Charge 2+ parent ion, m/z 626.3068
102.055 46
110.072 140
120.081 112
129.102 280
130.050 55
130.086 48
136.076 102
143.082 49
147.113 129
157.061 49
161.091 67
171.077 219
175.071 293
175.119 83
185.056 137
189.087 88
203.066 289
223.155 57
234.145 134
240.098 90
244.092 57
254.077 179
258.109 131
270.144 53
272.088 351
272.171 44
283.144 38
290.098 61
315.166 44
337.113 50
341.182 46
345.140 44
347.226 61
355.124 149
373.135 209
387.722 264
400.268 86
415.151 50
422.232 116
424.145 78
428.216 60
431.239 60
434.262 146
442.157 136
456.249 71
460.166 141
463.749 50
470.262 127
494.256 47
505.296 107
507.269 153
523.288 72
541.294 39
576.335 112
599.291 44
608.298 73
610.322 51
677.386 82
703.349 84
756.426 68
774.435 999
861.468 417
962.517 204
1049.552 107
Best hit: DSSTSPTAASLSK, 99%
Mods: none; Formula: C50H86N14O23; Monoisotopic mass: 1250.5990 Da; Precursor mass error: +0.0 ppm; Intensity explained: 68%; Cleavages seen: 11 of 12; Source protein: W2 domain-containing protein (Esi_0163_0043, D7FM33); Taxon: Ectocarpus siliculosus; Neutral mass: 1250.599 Da
Peak assignments: 129.102 y1-18, 130.086 y1-17, 143.082 int AA, 147.113 y1, 161.091 int ST-28, 171.077 int ST-18, 175.071 a2, 185.056 b2-18, 189.087 int ST, 203.066 b2, 234.145 y2, 270.144 int PTA, 272.088 b3-18, 290.098 b3, 341.182 int PTAA, 347.226 y3, 373.135 b4-18, 387.722 y8^2, 422.232 y9-18^2, 428.216 int PTAAS, 431.239 y9^2, 434.262 y4, 460.166 b5-18, 505.296 y5, 541.294 int PTAASL, 576.335 y6, 677.386 y7, 756.426 y8-18, 774.435 y8, 861.468 y9, 962.517 y10, 1049.552 y11

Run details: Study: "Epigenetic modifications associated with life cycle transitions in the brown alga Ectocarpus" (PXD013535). Species: Ectocarpus siliculosus. Recorded for this sample: strain: Ec32; material: histones from isolated nuclei; extract: acid-extracted histones, SDS-PAGE gel band, protease digest. Proteolytic enzyme: trypsin. These are HCD spectra acquired on Q Exactive HF-X.